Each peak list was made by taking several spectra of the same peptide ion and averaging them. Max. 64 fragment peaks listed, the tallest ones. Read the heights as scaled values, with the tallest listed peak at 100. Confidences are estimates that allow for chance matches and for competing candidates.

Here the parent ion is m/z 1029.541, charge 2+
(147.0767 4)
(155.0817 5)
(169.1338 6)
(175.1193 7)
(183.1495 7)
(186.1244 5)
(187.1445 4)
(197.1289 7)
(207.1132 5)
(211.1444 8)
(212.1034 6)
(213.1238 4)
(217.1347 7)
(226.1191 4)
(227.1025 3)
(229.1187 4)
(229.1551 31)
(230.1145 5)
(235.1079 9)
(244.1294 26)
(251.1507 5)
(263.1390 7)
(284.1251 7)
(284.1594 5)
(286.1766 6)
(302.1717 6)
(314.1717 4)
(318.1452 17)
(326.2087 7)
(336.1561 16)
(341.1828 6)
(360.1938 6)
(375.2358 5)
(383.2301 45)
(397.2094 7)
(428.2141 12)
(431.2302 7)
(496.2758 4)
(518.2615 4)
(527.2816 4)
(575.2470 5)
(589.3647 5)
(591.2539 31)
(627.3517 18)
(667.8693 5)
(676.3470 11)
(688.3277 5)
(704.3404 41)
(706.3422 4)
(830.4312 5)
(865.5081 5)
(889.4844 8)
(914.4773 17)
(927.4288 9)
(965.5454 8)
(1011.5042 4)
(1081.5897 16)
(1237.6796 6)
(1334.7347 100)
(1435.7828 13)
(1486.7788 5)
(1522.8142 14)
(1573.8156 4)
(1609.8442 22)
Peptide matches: {"AYTISSTPGVSEYITLTVR": 0.99}
Mods: none | Elemental formula: C92H148N22O31 | Intensity explained: 44% | Bond coverage: 12 of 18 | From protein: NADH oxidoreductase HCR (hcr, P75824) | Location: 56-74 | Order not fixed by the main ion series: A1-Y2, G9-V10, S11-E12, Y13-I14, T15-L16, T17-V18
Labelled peaks: y1 at 175.1193; y3 at 375.2358; y5 at 589.3647; y7 at 865.5081; y9 at 1081.5897; y11 at 1237.6796; y12 at 1334.7347; y12²⁺ at 667.8693; y13 at 1435.7828; y14 at 1522.8142; y15 at 1609.8442; b2 at 235.1079; b3 at 336.1561; b3-H2O at 318.1452; b4-H2O at 431.2302; b5-H2O at 518.2615; b7-H2O at 706.3422; a2 at 207.1132; GVS-H2O internal at 226.1191; GVS internal at 244.1294; TIS-H2O internal at 284.1594; TIS internal at 302.1717; PGVS internal at 341.1828

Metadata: The origin of the sample is Escherichia coli. The technique used to fragment the peptides was HCD.